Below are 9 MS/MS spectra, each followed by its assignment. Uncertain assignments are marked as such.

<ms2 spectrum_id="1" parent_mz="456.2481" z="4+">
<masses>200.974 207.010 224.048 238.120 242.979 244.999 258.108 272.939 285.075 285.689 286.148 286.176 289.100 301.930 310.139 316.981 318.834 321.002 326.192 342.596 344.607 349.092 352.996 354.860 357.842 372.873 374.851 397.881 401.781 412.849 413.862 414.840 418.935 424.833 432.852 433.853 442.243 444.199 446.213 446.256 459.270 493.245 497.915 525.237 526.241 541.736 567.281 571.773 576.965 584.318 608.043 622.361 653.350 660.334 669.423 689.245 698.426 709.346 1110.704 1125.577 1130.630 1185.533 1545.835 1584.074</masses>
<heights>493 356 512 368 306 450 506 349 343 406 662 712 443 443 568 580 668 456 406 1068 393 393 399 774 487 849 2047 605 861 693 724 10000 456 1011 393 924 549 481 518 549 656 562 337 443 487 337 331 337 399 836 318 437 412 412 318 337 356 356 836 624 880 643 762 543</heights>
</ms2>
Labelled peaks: y4 = 459.270 | y6 +HG = 653.350 | y10 = 1125.577 | b2 +RE = 286.148 | b5 +LAN = 584.318 | y4-NH3 = 442.243
Putative peptide: RELANLKEQSHGNVAR (0.90)
Precursor mass error: +1.5 ppm
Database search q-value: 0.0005
Species: Saccharomyces cerevisiae
Measured neutral mass: 1820.963 Da

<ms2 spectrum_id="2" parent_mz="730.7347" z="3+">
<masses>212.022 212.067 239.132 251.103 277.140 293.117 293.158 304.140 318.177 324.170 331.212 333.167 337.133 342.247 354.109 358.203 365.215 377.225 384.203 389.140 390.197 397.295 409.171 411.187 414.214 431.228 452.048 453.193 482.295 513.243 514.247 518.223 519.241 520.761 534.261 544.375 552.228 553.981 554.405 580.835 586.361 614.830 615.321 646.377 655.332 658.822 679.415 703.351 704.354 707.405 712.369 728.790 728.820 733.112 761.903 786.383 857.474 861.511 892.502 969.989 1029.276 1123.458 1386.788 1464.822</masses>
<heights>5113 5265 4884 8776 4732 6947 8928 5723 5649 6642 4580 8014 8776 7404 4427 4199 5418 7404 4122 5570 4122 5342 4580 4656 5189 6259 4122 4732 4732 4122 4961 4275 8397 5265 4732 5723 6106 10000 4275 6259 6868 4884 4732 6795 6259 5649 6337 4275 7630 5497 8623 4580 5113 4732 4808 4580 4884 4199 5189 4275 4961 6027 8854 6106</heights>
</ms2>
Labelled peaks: y3 +NEK = 390.197 | y4 +E = 519.241 | y6 +LA = 703.351 | b13 = 1386.788
Putative peptide: VAILIYSVDDIIATLAENEK (0.60)
Measured neutral mass: 2189.182 Da

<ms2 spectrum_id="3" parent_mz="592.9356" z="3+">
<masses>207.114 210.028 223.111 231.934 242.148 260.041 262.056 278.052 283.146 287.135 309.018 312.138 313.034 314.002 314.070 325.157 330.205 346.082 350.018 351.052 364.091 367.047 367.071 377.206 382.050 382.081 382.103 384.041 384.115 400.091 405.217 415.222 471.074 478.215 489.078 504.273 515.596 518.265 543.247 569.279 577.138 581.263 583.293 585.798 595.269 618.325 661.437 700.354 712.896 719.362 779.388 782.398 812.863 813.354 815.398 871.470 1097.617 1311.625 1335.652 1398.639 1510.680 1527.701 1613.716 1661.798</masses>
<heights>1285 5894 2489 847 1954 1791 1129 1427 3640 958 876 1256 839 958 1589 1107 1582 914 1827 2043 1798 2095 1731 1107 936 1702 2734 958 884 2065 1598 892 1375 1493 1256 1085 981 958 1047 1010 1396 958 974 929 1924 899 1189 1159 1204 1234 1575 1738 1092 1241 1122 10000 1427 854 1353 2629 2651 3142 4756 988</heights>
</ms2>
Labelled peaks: y4 = 478.215 | y12 = 1398.639 | y14 +SQ = 1613.716 | a2 = 223.111
Putative peptide: YSQGNSLRDMFDSEK (0.60)
Measured neutral mass: 1775.785 Da

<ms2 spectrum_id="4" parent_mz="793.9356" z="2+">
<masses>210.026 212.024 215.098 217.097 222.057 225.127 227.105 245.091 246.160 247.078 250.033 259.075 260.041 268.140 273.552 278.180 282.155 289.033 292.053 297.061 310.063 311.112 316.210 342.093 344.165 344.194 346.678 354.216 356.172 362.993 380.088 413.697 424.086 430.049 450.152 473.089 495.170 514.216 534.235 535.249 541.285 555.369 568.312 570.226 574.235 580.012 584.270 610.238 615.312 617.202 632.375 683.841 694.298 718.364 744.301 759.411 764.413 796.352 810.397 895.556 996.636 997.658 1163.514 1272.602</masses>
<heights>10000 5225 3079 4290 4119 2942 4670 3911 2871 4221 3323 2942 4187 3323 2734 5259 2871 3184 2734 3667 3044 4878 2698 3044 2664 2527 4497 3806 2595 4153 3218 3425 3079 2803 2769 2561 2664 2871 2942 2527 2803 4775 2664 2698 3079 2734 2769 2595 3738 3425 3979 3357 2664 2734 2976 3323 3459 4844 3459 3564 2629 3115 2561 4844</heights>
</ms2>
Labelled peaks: y2 +AR = 246.160 | y5 +PIV = 555.369 | y8 +NIL = 895.556 | y9 +T = 996.636 | b2-NH3 = 245.091 | b5-NH3 = 574.235
Putative peptide: NFSNQTNILPIVAR (0.90)
Precursor mass error: -0.6 ppm
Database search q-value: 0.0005
Species: Saccharomyces cerevisiae
Measured neutral mass: 1585.857 Da

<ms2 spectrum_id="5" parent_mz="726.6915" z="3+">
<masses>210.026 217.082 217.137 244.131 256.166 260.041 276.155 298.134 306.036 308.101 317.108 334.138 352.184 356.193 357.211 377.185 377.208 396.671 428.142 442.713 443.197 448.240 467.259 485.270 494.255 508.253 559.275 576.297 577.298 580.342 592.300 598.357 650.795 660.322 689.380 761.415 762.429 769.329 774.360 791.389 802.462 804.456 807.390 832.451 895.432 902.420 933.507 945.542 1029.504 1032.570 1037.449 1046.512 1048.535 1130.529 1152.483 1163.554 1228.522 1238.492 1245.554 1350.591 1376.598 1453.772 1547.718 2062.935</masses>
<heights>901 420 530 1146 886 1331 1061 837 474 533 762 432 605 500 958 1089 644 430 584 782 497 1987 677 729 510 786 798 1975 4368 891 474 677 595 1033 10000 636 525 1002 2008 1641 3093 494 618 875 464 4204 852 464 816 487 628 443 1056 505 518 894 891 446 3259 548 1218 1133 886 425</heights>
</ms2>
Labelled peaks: y2 +EK = 276.155 | y3 +T = 377.208 | y4 +A = 448.240 | y5 +Q = 576.297 | y6 +L = 689.380 | y7 +I = 802.462 | y8 +M = 933.507 | y8^2 = 467.259 | y9 +D = 1048.535 | y10 +D = 1163.554 | b2 +DK = 244.131 | b3 +I = 357.211 | b6 +TSD = 660.322 | b7 +N = 774.360 | b8 +Q = 902.420 | b9^2 +L = 508.253 | b10 +D = 1130.529 | b11 +D = 1245.554 | b12 +M = 1376.598 | y5-NH3 = 559.275 | b8-H2O^2 = 442.713 | b8-NH3^2 = 443.197 | b11-NH3 = 1228.522 | int(SDN) = 317.108 | int(NQL) = 356.193
Putative peptide: DKITSDNQLDDMILQATEK (0.99)
Precursor mass error: +0.2 ppm
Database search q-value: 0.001
Species: Saccharomyces cerevisiae
Measured neutral mass: 2177.053 Da

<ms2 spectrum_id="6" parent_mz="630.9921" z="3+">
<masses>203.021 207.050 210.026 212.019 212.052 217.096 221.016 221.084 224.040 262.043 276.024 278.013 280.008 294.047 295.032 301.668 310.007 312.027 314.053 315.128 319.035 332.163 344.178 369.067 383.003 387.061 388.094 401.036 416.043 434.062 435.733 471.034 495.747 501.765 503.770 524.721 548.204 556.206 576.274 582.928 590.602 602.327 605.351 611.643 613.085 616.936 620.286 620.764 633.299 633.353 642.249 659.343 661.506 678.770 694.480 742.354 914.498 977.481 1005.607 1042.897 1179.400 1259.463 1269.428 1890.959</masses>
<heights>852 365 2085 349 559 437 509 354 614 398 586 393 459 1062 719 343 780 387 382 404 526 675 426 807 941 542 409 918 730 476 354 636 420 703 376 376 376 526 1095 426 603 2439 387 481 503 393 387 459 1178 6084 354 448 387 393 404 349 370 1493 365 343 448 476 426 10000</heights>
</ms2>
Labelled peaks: y5 = 576.274 | y8 +C(cam)IK = 977.481 | b8 = 914.498 | y6-NH3^2 = 344.178 | parent = 1890.959
Putative peptide: RLC(cam)TNVAVC(cam)IKGNETR (0.60)
Measured neutral mass: 1889.954 Da

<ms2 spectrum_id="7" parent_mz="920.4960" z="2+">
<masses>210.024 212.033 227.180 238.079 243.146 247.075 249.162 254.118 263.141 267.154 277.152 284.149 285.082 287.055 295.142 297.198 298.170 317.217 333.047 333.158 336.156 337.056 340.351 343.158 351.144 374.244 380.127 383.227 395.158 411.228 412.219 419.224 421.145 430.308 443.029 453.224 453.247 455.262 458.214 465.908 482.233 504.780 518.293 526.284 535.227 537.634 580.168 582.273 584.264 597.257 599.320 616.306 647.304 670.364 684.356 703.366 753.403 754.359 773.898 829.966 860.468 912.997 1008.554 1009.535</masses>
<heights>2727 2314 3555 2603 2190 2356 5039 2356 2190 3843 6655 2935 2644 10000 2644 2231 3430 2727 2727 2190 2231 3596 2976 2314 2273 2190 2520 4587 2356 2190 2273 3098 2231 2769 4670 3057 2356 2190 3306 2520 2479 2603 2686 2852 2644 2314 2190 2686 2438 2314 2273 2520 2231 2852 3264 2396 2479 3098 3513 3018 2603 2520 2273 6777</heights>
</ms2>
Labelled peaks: y3 +GIK = 317.217 | y4 +G = 374.244 | y10 = 1008.554 | y10^2 = 504.780 | b2 +YL = 277.152 | b4 +QL = 518.293 | y15-NH3^2 = 773.898 | y16-H2O^2 = 829.966 | a2 = 249.162
Putative peptide: YLQLNSLFESITGGGIK (0.90)
Precursor mass error: -0.2 ppm
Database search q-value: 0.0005
Species: Saccharomyces cerevisiae
Measured neutral mass: 1838.977 Da

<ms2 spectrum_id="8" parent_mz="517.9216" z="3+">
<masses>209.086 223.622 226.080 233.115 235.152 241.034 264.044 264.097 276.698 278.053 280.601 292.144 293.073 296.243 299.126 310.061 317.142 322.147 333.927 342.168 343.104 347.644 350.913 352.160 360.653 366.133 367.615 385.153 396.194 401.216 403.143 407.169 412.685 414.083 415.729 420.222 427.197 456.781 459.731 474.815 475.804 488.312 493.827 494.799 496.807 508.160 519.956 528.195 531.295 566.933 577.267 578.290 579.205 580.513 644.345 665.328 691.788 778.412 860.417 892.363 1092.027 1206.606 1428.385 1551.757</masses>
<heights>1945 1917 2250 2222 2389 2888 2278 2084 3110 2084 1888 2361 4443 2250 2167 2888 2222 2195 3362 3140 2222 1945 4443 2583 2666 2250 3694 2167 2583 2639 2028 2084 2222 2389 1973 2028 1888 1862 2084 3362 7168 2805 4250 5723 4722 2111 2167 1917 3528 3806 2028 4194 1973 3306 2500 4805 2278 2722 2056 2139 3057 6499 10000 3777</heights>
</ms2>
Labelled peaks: y3 +WSK = 420.222 | y5 +SA = 578.290 | y6 +S = 665.328 | y7 +I = 778.412 | y11^2 = 577.267
Putative peptide: RNQSNSSISSAWSK (0.90)
Precursor mass error: -0.5 ppm
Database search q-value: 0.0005
Species: Saccharomyces cerevisiae
Measured neutral mass: 1550.743 Da

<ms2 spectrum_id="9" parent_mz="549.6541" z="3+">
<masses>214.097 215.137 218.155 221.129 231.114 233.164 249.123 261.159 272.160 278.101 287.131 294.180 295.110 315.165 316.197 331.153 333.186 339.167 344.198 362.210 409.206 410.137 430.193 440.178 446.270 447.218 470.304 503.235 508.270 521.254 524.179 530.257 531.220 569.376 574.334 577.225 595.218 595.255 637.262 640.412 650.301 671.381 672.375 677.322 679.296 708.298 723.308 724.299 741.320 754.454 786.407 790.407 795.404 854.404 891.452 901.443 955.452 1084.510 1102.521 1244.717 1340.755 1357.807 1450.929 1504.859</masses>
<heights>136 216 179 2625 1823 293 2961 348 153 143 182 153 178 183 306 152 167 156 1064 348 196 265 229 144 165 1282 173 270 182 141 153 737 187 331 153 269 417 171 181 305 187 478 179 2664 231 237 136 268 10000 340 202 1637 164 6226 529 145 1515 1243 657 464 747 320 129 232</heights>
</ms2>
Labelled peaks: y13 = 1244.717 | y14 +I = 1357.807 | y15 +F = 1504.859 | y6-NH3^2 = 272.160 | y7-H2O = 671.381 | y14-NH3 = 1340.755
Putative peptide: AAFISALVGKEGASVVK (0.60)
Measured neutral mass: 1645.940 Da

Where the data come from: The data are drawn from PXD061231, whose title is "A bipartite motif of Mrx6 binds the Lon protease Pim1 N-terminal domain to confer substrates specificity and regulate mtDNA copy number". The sample was taken from Saccharomyces cerevisiae. Protease: trypsin. For these measurements the instrument was impact II. Where isotope peaks gave a fragment's charge, it was converted to its singly charged m/z.